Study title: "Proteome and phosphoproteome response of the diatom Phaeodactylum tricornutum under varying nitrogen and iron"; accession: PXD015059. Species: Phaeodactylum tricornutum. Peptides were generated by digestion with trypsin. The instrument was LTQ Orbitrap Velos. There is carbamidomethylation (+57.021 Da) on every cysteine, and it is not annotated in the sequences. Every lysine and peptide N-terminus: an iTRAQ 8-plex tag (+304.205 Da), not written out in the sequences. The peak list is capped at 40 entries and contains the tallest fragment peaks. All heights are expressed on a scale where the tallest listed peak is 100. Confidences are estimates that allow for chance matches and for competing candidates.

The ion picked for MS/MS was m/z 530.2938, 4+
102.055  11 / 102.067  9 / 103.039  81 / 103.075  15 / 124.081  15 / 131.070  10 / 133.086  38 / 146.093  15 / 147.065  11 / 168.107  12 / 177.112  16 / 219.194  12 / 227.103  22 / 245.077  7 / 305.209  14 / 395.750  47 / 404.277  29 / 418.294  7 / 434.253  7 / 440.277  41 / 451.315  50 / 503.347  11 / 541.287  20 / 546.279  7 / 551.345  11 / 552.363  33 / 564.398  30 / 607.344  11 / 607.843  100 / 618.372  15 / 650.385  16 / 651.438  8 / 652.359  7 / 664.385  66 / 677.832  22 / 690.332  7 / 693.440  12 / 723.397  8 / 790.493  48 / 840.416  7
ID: EFAAAM[Oxidation]LGNELVTK (0.90)
Modified residues: oxidation on M6 | Molecular formula: C80[13C]14H156N22[15N]2O28S | Theoretical neutral mass: 2117.1652 Da | Cleavages seen: 6 of 13 | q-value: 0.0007 | Protein match: Succinate--CoA ligase [ADP-forming] subunit beta, mitochondrial (PHATRDRAFT_26921, B7FXA2) | Taxon: Phaeodactylum tricornutum
Matched peaks:
102.055  11 [immonium E] / 102.067  9 [none] / 103.039  81 [none] / 103.075  15 [none] / 124.081  15 [none] / 131.070  10 [none] / 133.086  38 [none] / 146.093  15 [none] / 147.065  11 [none] / 168.107  12 [none] / 177.112  16 [none] / 219.194  12 [none] / 227.103  22 [none] / 245.077  7 [none] / 305.209  14 [cleaved tag] / 395.750  47 [none] / 404.277  29 [none] / 418.294  7 [none] / 434.253  7 [b1] / 440.277  41 [none] / 451.315  50 [y1] / 503.347  11 [none] / 541.287  20 [none] / 546.279  7 [none] / 551.345  11 [none] / 552.363  33 [y2] / 564.398  30 [none] / 607.344  11 [none] / 607.843  100 [none] / 618.372  15 [none] / 650.385  16 [none] / 651.438  8 [y3] / 652.359  7 [b3] / 664.385  66 [none] / 677.832  22 [none] / 690.332  7 [none] / 693.440  12 [none] / 723.397  8 [b4] / 790.493  48 [none] / 840.416  7 [none]